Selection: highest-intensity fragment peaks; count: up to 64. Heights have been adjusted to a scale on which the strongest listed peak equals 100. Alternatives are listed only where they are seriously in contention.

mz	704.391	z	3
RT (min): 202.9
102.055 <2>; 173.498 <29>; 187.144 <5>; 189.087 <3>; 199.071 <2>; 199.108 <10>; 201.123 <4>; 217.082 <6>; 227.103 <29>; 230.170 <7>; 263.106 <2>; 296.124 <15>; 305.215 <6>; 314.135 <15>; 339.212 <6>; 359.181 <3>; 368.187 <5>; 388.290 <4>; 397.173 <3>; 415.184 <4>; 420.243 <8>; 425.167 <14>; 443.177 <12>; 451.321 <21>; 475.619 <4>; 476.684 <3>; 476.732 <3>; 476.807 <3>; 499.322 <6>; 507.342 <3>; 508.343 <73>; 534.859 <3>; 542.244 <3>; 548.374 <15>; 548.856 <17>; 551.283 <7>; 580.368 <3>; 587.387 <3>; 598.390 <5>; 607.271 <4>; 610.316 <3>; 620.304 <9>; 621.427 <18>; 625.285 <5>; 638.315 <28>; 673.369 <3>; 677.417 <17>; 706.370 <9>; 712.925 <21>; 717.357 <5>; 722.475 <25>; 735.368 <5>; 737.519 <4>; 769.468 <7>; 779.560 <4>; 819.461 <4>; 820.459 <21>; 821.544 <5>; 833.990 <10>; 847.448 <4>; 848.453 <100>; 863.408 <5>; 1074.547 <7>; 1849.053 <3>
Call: [TMTpro]-DMSPLPESEVTLGK[TMTpro], probability 99%
Modifications: a TMTpro tag on the N-terminus and a TMTpro tag on K14
Organism: Mus musculus
Ions assigned: 848.453 (b5) | 508.343 (y2) | 227.103 (PE internal) | 638.315 (b3) | 722.475 (y4) | 820.459 (a5) | 451.321 (y1) | 621.427 (y3) | 314.135 (PES internal) | 296.124 (PES-H2O internal) | 443.177 (PESE internal) | 199.108 (PE-CO internal) | 620.304 (b3-H2O) | 420.243 (b1) | 551.283 (b2) | 1074.547 (b7) | 305.215 (intact tag) | 217.082 (ES internal) | 717.357 (b4-H2O) | 821.544 (y5) | 735.368 (b4) | 201.123 (VT internal) | 542.244 (PESEV internal) | 610.316 (a3) | 189.087 (ES-CO internal) | 199.071 (ES-H2O internal) | 102.055 (imm(E))

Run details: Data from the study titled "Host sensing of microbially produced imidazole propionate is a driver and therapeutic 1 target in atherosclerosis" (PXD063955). Sample from Mus musculus. Proteolysis was carried out with trypsin. Fragmentation by HCD; spectra measured on Orbitrap Fusion.